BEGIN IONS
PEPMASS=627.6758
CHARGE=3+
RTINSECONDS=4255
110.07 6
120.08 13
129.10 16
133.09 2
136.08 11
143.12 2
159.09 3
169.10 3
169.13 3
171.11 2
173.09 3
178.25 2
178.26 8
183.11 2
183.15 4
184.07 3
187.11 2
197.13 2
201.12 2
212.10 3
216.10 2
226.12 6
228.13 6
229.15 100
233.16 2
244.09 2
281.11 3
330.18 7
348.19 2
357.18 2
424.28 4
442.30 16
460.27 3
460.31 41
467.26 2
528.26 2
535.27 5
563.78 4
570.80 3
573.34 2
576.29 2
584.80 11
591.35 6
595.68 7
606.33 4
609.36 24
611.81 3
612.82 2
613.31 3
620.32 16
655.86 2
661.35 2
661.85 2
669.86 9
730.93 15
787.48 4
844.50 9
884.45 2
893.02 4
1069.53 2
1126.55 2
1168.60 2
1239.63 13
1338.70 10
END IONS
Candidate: LNEEEIRANVAVVSGAPL
Match probability: 0.90
Other possibilities: none close
PTMs: none
Calculated mass: 1880.0003 Da
Precursor mass error: +2.8 ppm
Intensity explained: 44%
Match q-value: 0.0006
Organism: Homo sapiens
Ions assigned: 229.15 y2, 620.32 b11^2, 1239.63 b11, 584.80 b10^2, 1338.70 b12, 669.86 b12^2, 226.12 int GAP, 228.13 b2, 535.27 b9^2, 611.81 b11-NH3^2, 169.10 int AP, 244.09 int NE, 1168.60 b10, 1069.53 b9, 216.10 int SGA, 884.45 b7, 357.18 b3, 576.29 b10-NH3^2, 187.11 int VS, 143.12 int VA-CO, 171.11 int VA

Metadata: The sample derives from Homo sapiens. Sample conditions: material: brain tumor tissue; clinical group: medulloblastoma; extract: HLA class II immunoprecipitation (Tü39 and L243). No protease was used to prepare these peptides. Peptides were fragmented with HCD and the spectra were recorded on Orbitrap Fusion Lumos.